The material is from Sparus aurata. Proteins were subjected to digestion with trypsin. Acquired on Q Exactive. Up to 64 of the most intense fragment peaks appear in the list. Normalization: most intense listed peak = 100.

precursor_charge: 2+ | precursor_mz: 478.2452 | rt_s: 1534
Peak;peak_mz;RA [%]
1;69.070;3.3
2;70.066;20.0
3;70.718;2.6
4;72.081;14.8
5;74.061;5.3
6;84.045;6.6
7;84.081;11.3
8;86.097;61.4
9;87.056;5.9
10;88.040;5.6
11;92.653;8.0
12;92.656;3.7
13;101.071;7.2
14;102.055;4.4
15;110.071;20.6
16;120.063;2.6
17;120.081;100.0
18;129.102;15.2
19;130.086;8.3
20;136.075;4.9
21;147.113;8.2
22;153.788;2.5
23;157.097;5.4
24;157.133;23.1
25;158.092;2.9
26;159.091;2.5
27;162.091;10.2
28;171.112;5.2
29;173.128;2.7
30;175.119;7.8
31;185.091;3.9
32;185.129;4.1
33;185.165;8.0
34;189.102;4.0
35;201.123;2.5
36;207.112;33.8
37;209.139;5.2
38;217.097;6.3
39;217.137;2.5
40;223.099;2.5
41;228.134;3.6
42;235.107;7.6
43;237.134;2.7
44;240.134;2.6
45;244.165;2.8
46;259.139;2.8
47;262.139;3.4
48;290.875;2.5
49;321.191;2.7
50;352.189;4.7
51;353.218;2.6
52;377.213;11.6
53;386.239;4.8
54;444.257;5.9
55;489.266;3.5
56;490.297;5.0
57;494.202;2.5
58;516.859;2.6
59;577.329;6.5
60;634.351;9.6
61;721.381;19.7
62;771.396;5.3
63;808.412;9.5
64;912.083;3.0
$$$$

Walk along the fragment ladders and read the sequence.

A neutral mass of 954.476 Da follows from the precursor at m/z 478.2452 with charge 2+.

Start at 19.018 (water plus a proton) and follow the y series from the C-terminus:
y1 175.119: +156.101 = R
y3 377.213: +202.094 = a gap, perhaps A + M, or T + T
y4 490.297: +113.084 = L/I
y5 577.329: +87.032 = S
y6 634.351: +57.022 = G
y7 721.381: +87.030 = S
y8 808.412: +87.031 = S
Last y ion to MH+: 147.07 = F

What the steps support is FSSGSL{202.094}R; they leave the rest open. Mass does not tell L from I, so L stands for either.

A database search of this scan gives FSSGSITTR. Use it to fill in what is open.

TT weighs 202.095, for the gap of 202.094.
Calculated mass 954.477 Da; observed 954.476 Da.

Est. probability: 99%
Matched peaks: 120.081 is immonium F, 86.097 is immonium L/I, 207.112 is a2, 721.381 is y7, 377.213 is y3, 634.351 is y6, 808.412 is y8, 175.119 is y1, 235.107 is b2, 577.329 is y5, 217.097 is b2-H2O, 74.061 is immonium T, 490.297 is y4, 352.189 is y7-H2O²⁺, 158.092 is y1-NH3, 259.139 is y2-NH3, 173.128 is internal-SI-CO, 201.123 is internal-SI